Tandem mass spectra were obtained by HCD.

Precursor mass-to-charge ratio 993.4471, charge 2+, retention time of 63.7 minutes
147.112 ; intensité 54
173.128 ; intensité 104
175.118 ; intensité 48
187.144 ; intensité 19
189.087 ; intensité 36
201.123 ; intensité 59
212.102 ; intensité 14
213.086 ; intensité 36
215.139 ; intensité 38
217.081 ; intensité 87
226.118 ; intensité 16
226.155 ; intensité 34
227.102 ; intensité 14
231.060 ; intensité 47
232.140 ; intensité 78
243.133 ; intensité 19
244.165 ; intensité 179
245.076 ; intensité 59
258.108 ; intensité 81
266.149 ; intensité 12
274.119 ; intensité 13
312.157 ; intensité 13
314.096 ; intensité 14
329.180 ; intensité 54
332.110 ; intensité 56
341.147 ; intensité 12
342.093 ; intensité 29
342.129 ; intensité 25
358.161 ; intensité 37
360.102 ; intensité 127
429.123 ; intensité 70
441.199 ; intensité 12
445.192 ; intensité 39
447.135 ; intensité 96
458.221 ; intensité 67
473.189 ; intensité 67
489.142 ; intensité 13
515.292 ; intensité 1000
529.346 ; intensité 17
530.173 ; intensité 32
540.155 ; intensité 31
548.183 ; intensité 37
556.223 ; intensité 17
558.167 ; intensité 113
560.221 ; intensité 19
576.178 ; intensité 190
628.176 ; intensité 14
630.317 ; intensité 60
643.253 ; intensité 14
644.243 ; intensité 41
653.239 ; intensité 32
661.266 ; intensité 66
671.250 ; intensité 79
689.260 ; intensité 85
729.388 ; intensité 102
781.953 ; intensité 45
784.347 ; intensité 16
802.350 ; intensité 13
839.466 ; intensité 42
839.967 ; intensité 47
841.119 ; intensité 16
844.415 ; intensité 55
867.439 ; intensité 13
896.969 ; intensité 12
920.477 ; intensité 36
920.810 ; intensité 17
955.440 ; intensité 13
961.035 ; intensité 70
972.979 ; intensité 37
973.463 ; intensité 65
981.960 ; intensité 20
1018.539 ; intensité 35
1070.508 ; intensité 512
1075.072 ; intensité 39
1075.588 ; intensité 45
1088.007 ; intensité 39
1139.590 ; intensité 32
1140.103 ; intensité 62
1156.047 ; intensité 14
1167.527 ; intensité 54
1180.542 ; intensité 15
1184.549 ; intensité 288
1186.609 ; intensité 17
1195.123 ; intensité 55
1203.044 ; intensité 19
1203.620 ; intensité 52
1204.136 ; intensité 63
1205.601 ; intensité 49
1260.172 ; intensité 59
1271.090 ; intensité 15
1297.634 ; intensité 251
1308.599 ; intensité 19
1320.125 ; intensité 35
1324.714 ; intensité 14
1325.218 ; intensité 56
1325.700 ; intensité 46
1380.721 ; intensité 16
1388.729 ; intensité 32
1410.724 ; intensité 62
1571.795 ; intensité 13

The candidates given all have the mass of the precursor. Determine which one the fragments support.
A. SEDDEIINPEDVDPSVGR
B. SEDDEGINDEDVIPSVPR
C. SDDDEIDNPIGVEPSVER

Answer: A (SEDDEIINPEDVDPSVGR).

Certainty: high
Annotated peaks:
m/z 175.118: y1
m/z 232.140: y2
m/z 515.292: y5
m/z 630.317: y6
m/z 729.388: y7
m/z 844.415: y8
m/z 973.463: y9
m/z 1070.508: y10
m/z 1184.549: y11
m/z 1297.634: y12
m/z 1410.724: y13
m/z 217.081: b2
m/z 332.110: b3
m/z 447.135: b4
m/z 576.178: b5
m/z 689.260: b6
m/z 802.350: b7
m/z 955.440: y9-H2O
m/z 1167.527: y11-NH3
m/z 314.096: b3-H2O
m/z 429.123: b4-H2O
m/z 558.167: b5-H2O
m/z 671.250: b6-H2O
m/z 189.087: a2
m/z 548.183: a5
m/z 661.266: a6
m/z 212.102: internal NP
m/z 213.086: internal DP
m/z 215.139: internal EI-CO
m/z 227.102: internal PE
m/z 231.060: internal DD
m/z 243.133: internal EI
m/z 245.076: internal ED
m/z 312.157: internal VDP
m/z 341.147: internal NPE
m/z 342.093: internal EDD-H2O
m/z 342.129: internal PED
m/z 358.161: internal DEI
m/z 360.102: internal EDD
m/z 441.199: internal PEDV
m/z 473.189: internal DDEI
m/z 489.142: internal EDDE
m/z 556.223: internal PEDVD